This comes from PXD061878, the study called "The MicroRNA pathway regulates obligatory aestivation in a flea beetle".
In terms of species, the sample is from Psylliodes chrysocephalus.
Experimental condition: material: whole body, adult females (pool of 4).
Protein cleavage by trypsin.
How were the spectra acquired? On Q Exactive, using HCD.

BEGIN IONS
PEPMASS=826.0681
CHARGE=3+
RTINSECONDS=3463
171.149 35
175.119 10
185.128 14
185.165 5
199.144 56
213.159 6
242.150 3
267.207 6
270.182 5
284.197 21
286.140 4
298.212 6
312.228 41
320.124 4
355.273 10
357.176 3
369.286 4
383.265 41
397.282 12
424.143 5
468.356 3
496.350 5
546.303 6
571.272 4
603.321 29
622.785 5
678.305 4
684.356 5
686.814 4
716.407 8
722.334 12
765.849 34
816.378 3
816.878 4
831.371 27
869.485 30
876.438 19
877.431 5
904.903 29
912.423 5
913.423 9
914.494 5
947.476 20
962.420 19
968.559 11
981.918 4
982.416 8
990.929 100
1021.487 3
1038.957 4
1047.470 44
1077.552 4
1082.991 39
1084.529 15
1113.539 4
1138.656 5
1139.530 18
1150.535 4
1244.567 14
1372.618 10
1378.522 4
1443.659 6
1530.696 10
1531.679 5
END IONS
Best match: VVIALGDFMSAQC[Carbamidomethyl]HAC[Carbamidomethyl]IGGTNVR (99%)
Modifications: carbamidomethylation on C13 and carbamidomethylation on C16
Elemental formula: C104H170N32O32S3
Theoretical neutral mass: 2475.1821 Da
Mass error: +0.1 ppm
Explained intensity: 86%
Cleavages seen: 18 of 22
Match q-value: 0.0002
Labelled peaks: 171.149 is a2, 175.119 is y1, 185.128 is int IA, 185.165 is int VI-28, 199.144 is b2, 213.159 is int VI, 242.150 is int ALG, 284.197 is int VIA, 286.140 is int LGD, 298.212 is int IAL, 312.228 is b3, 320.124 is int GDF, 355.273 is a4, 357.176 is int ALGD, 383.265 is b4, 397.282 is int VIAL, 468.356 is a5, 496.350 is b5, 546.303 is y5, 603.321 is y6, 622.785 is y11^2+, 678.305 is y12-17^2+, 686.814 is y12^2+, 716.407 is y7, 722.334 is y13^2+, 765.849 is y14^2+, 831.371 is y15^2+, 876.438 is y8, 904.903 is y16^2+, 947.476 is y9, 962.420 is y17^2+, 981.918 is y18-18^2+, 982.416 is y18-17^2+, 990.929 is y18^2+, 1038.957 is y19-17^2+, 1047.470 is y19^2+, 1082.991 is y20^2+, 1084.529 is y10, 1139.530 is y21^2+, 1244.567 is y11, 1372.618 is y12, 1443.659 is y13, 1530.696 is y14